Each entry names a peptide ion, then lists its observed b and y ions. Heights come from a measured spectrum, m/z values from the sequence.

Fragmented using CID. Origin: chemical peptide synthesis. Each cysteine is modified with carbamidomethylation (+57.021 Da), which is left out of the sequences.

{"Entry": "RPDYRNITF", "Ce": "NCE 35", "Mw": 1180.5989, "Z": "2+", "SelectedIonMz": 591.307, "mz": [166.086, 254.161, 267.134, 344.680, 369.188, 380.218, 401.701, 407.216, 458.243, 464.730, 508.767, 513.256, 532.251, 650.362, 688.353, 813.425, 915.480, 928.452, 1025.505], "h": [0.002, 0.222, 0.041, 0.040, 0.510, 0.002, 0.111, 0.003, 0.099, 0.004, 0.214, 0.053, 0.013, 0.009, 0.010, 1.000, 0.002, 0.177, 0.101], "label": ["y_1", "b_2", "y_2", "b_5++", "b_3", "y_3", "b_6++", "y_6++", "b_7++", "y_7++", "b_8++", "y_8++", "b_4", "y_5", "b_5", "y_6", "b_7", "y_7", "y_8"]}

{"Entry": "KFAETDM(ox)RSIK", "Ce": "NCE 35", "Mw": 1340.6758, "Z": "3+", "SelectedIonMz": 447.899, "mz": [130.602, 147.113, 238.629, 252.169, 260.197, 276.171, 289.153, 325.686, 347.208, 347.229, 383.200, 420.184, 433.724, 476.250, 498.234, 498.245, 503.330, 533.763, 541.750, 577.298, 598.292, 607.298, 650.365, 692.325, 765.392, 866.440, 995.461, 995.483], "h": [0.012, 0.022, 0.003, 0.001, 0.007, 0.009, 0.001, 0.826, 0.008, 0.008, 0.008, 0.002, 0.096, 0.021, 0.028, 0.028, 0.004, 0.250, 0.015, 0.004, 0.112, 1.000, 0.015, 0.221, 0.003, 0.003, 0.002, 0.002], "label": ["y_2++", "y_1", "b_4++", "y_4++", "y_2", "b_2", "b_5++", "y_5++", "b_3", "y_3", "y_6++", "b_7++", "y_7++", "b_4", "b_8++", "y_8++", "y_4", "y_9++", "b_9++", "b_5", "b_10++", "y_10++", "y_5", "b_6", "y_6", "y_7", "b_8", "y_8"]}

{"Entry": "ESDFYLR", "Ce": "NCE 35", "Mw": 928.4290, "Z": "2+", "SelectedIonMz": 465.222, "mz": [175.119, 217.082, 288.203, 299.671, 332.109, 357.184, 451.266, 479.177, 598.335, 642.241, 713.362, 755.325, 800.394], "h": [0.200, 0.014, 0.758, 0.006, 0.016, 0.040, 1.000, 0.005, 0.100, 0.008, 0.056, 0.006, 0.002], "label": ["y_1", "b_2", "y_2", "y_4++", "b_3", "y_5++", "y_3", "b_4", "y_4", "b_5", "y_5", "b_6", "y_6"]}

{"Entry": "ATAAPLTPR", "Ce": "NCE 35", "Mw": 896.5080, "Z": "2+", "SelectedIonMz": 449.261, "mz": [173.092, 175.119, 244.129, 272.172, 292.182, 315.166, 327.700, 363.219, 373.219, 412.219, 413.743, 486.303, 525.303, 583.356, 626.351, 654.393, 723.404, 725.430, 826.478], "h": [0.067, 0.002, 0.085, 0.050, 0.122, 0.444, 0.031, 0.046, 0.033, 0.008, 0.026, 0.014, 0.021, 1.000, 0.029, 0.091, 0.001, 0.204, 0.001], "label": ["b_2", "y_1", "b_3", "y_2", "y_5++", "b_4", "y_6++", "y_7++", "y_3", "b_5", "y_8++", "y_4", "b_6", "y_5", "b_7", "y_6", "b_8", "y_7", "y_8"]}

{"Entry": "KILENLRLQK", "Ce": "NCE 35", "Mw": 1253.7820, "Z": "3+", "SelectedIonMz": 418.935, "mz": [138.089, 147.113, 178.139, 194.631, 242.186, 272.682, 275.171, 329.224, 355.270, 356.224, 386.245, 388.255, 434.274, 450.767, 484.313, 490.816, 507.309, 544.357, 563.851, 598.356, 657.441, 711.440, 771.484, 867.541, 900.526, 980.625, 1013.610], "h": [0.002, 0.055, 0.001, 0.002, 0.022, 0.010, 0.015, 0.019, 0.015, 0.017, 0.128, 0.032, 0.017, 0.073, 0.025, 0.037, 0.909, 0.028, 1.000, 0.019, 0.009, 0.001, 0.025, 0.029, 0.023, 0.013, 0.001], "label": ["y_2++", "y_1", "b_3++", "y_3++", "b_2", "y_4++", "y_2", "y_5++", "b_3", "b_6++", "y_6++", "y_3", "b_7++", "y_7++", "b_4", "b_8++", "y_8++", "y_4", "y_9++", "b_5", "y_5", "b_6", "y_6", "b_7", "y_7", "b_8", "y_8"]}

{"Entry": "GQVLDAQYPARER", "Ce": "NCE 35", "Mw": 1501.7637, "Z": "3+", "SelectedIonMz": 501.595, "mz": [175.119, 186.087, 230.635, 266.154, 285.156, 304.162, 314.680, 396.212, 398.240, 460.241, 460.263, 495.759, 513.267, 531.300, 553.273, 584.304, 600.312, 609.815, 628.353, 659.349, 664.833, 712.362, 723.378, 791.416, 875.426], "h": [0.005, 0.166, 0.001, 0.001, 0.133, 0.008, 0.008, 0.018, 0.038, 0.025, 0.025, 0.121, 0.010, 0.002, 0.171, 0.006, 0.039, 0.485, 0.003, 1.000, 0.005, 0.004, 0.002, 0.001, 0.002], "label": ["y_1", "b_2", "y_3++", "y_4++", "b_3", "y_2", "y_5++", "y_6++", "b_4", "y_7++", "y_3", "y_8++", "b_5", "y_4", "y_9++", "b_6", "b_11++", "y_10++", "y_5", "y_11++", "b_12++", "b_7", "y_12++", "y_6", "b_8"]}

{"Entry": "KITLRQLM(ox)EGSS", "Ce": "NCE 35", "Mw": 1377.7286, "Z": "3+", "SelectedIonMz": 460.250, "mz": [172.121, 193.082, 242.186, 250.103, 306.713, 343.234, 370.742, 379.146, 427.285, 456.318, 500.802, 518.758, 526.181, 569.282, 593.834, 612.419, 637.350, 639.265, 740.478, 767.324, 853.562, 1000.597], "h": [0.001, 0.016, 0.014, 0.003, 0.008, 0.013, 0.001, 0.032, 0.083, 0.001, 0.210, 0.006, 0.009, 0.009, 0.251, 0.007, 1.000, 0.016, 0.001, 0.001, 0.001, 0.003], "label": ["b_3++", "y_2", "b_2", "y_3", "b_5++", "b_3", "b_6++", "y_4", "b_7++", "b_4", "b_8++", "y_9++", "y_5", "y_10++", "b_10++", "b_5", "b_11++", "y_6", "b_6", "y_7", "b_7", "b_8"]}

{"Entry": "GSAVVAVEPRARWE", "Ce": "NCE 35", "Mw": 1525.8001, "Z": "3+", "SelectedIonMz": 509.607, "mz": [145.061, 148.060, 216.098, 281.143, 315.166, 334.140, 407.720, 414.235, 472.241, 483.772, 485.272, 490.241, 519.291, 521.775, 557.294, 561.278, 584.340, 597.341, 606.828, 656.362, 690.381, 691.881, 713.383, 717.379, 735.397, 810.436, 814.432, 1037.574], "h": [0.001, 0.005, 0.040, 0.003, 0.166, 0.002, 0.171, 0.125, 0.120, 0.007, 0.090, 0.009, 0.001, 0.183, 0.537, 0.003, 0.051, 0.005, 1.000, 0.219, 0.053, 0.168, 0.019, 0.005, 0.001, 0.002, 0.003, 0.001], "label": ["b_2", "y_1", "b_3", "y_4++", "b_4", "y_2", "y_6++", "b_5", "y_7++", "b_10++", "b_6", "y_3", "b_11++", "y_8++", "y_9++", "y_4", "b_7", "b_12++", "y_10++", "y_11++", "b_13++", "y_12++", "b_8", "y_5", "y_13++", "b_9", "y_6", "b_11"]}